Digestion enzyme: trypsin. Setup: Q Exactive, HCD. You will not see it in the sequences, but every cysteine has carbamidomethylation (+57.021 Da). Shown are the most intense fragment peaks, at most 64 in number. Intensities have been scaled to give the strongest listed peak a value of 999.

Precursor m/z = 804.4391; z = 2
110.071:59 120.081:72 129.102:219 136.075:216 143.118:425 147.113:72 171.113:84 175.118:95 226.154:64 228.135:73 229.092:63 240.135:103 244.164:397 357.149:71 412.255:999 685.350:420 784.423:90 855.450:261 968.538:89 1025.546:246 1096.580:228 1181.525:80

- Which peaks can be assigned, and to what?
  129.102 y1-H2O; 143.118 a2; 147.113 y1; 171.113 b2; 226.154 y2-H2O; 228.135 internal IN; 229.092 internal NN; 244.164 y2; 357.149 internal NNAG; 412.255 y4; 685.350 y7; 784.423 y8; 855.450 y9; 968.538 y10; 1025.546 y11; 1096.580 y12

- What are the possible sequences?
  GLINNAGLAVGTDPAPK
Certainty: 0.99
Could also be: n/a

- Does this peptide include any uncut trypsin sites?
  Zero missed sites.

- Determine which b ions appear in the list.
  b2.

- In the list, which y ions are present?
  y1, y2, y4, y7, y8, y9, y10, y11 and y12.

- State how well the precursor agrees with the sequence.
  Theoretical m/z 804.4412; mass error -2.6 ppm.